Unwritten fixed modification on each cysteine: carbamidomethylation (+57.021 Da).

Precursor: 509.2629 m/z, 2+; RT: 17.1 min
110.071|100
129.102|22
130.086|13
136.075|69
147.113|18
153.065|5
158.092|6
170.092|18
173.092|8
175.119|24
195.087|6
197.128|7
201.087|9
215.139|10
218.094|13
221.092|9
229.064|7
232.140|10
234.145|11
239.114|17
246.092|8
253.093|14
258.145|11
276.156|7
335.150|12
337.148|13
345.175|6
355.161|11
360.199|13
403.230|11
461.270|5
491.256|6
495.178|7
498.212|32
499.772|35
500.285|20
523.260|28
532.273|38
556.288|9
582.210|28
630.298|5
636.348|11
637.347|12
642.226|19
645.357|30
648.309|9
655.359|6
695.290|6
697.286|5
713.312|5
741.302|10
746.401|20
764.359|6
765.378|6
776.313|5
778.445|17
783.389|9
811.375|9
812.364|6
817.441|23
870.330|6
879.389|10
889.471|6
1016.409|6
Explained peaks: 175.12 = y1 +R, 403.23 = y3 +VE, 532.27 = y4 +E, 645.36 = y5 +L, 746.40 = y6 +T, 817.44 = y7 +A, 201.09 = b2 +EA, 158.09 = y1-NH3, 355.16 = b4-H2O, 173.09 = a2
Best candidate: EAATLEVER (99%)
Calculated monoisotopic mass: 1016.5138 Da
Precursor mass error: -2.5 ppm
Precursor neutral mass: 1016.511 Da
Stretches of unproven order: E1-A2, V7-E8

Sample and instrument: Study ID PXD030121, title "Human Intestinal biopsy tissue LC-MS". The biological material was derived from Homo sapiens. Experimental condition: material: colon biopsy tissue; clinical group: severe ulcerative colitis; treatment: none (no infliximab history). The digestion used trypsin. Setup: Orbitrap Exploris 480, HCD.